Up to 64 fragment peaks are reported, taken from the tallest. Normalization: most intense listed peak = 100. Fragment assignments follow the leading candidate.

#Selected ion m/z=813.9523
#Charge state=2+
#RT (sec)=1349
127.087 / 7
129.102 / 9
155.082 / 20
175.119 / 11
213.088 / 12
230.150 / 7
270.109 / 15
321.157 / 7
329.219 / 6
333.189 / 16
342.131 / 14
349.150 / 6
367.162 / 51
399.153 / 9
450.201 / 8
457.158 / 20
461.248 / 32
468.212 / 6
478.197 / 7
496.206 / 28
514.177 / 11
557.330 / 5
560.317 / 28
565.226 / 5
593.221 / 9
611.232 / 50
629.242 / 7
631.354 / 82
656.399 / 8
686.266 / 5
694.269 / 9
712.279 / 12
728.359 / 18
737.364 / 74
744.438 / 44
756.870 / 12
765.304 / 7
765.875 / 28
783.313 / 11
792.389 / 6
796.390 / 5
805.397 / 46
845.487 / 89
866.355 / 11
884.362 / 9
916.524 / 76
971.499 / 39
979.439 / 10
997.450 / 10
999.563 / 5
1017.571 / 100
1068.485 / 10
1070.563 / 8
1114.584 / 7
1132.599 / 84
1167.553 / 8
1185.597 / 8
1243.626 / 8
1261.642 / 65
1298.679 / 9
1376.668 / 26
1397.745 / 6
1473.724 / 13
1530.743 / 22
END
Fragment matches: 175.119 y1 | 230.150 b2 | 329.219 b3 | 557.330 b5 | 656.399 b6 | 971.499 y8 | 1070.563 y9 | 1185.597 y10 | 1298.679 y11 | 1397.745 y12
Candidates, best first:
#1 TKVIDVPPQEMITR (90%)
Modified residues: none
Monoisotopic mass: 1625.8811 Da
Mass error: +5.5 ppm
Matched intensity: 8%
Cleavages seen: 6 of 13
Protein: Band 7 protein:Stomatin (MMP1036, Q6LYF5)
Position in protein: 63-76
Organism: Methanococcus maripaludis
Residues whose order the peaks leave open: T1-K2, P7-T13

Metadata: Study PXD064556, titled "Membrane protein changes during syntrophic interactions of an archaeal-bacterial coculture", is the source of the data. Organisms in this study: Nitratidesulfovibrio vulgaris str. Hildenborough and Methanococcus maripaludis S2. Sample details: treatment: monoculture; material: whole cells; medium: CCMA medium, anaerobic, 37 °C; time: stationary phase. Proteolytic enzyme: trypsin. Fragmentation by HCD; spectra measured on Orbitrap Exploris 480.